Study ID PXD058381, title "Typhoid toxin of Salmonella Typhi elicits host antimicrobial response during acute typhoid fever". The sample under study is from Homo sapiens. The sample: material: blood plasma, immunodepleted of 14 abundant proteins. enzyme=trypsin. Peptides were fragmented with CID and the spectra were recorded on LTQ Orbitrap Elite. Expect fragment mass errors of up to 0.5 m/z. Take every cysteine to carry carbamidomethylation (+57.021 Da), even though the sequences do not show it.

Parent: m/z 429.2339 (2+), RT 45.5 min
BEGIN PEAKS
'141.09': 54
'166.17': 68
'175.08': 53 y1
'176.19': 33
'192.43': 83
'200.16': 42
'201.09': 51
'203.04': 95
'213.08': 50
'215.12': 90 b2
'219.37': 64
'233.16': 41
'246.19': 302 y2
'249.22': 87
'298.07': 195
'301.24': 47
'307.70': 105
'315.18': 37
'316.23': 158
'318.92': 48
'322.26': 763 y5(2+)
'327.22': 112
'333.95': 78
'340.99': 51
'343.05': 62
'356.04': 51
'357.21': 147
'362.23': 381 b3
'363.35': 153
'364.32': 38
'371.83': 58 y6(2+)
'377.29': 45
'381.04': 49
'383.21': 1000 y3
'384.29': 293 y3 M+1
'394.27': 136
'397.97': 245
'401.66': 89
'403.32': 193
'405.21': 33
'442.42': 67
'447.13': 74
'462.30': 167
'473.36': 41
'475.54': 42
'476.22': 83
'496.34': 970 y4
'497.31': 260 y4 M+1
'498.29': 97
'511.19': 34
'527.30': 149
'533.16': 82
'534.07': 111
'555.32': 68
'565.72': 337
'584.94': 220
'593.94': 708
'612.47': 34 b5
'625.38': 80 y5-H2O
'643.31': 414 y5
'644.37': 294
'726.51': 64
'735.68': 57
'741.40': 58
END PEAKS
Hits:
  (fo)-SVFLHAR, probability 75%
  S(fo)VFLHAR, probability 15%
Taxon: Homo sapiens
Neutral mass: 856.453 Da